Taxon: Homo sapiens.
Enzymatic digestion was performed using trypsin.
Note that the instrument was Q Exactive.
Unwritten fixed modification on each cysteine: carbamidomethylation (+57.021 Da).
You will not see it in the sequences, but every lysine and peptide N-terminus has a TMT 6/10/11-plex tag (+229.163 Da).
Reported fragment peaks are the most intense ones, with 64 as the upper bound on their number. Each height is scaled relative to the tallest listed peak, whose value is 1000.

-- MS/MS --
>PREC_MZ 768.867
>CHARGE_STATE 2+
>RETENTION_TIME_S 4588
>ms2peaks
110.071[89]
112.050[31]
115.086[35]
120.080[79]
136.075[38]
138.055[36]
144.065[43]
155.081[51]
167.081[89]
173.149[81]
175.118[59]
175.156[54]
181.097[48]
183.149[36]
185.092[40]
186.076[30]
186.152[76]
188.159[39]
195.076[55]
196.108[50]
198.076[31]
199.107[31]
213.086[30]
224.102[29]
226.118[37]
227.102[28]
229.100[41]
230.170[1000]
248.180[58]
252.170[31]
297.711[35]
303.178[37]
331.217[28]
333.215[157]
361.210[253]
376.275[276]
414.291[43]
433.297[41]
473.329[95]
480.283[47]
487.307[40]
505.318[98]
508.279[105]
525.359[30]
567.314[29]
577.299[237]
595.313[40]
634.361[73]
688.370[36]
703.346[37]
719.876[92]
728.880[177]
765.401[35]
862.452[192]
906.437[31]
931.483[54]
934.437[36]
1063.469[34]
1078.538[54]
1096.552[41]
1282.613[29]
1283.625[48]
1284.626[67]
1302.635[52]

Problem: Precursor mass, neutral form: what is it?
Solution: Take the m/z, subtract 1.00728, multiply what remains by 2, and you get 1535.719 Da.

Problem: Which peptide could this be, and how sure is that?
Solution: MFS(ph)PMEEK
Est. probability: 0.99

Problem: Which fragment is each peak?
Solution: 376.275 is y1; 505.318 is y2; 634.361 is y3; 765.401 is y4; 862.452 is y5; 361.210 is b1; 508.279 is b2; 487.307 is y2-18; 931.483 is y6-98; 1078.538 is y7-98; 577.299 is b3-98; 934.437 is b6-98; 1063.469 is b7-98; 333.215 is a1; 480.283 is a2; 719.876 is prec-98^2; 120.080 is imm F; 230.170 is whole tag

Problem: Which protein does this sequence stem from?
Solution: AF4/FMR2 family member 4 (AFF4, Q9UHB7), residues 692 to 699.

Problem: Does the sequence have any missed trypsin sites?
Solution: Missed sites: 0.

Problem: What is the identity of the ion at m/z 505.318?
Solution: Ion y2 is the peak at m/z 505.318: the last 2 residues (EK), charge 1+.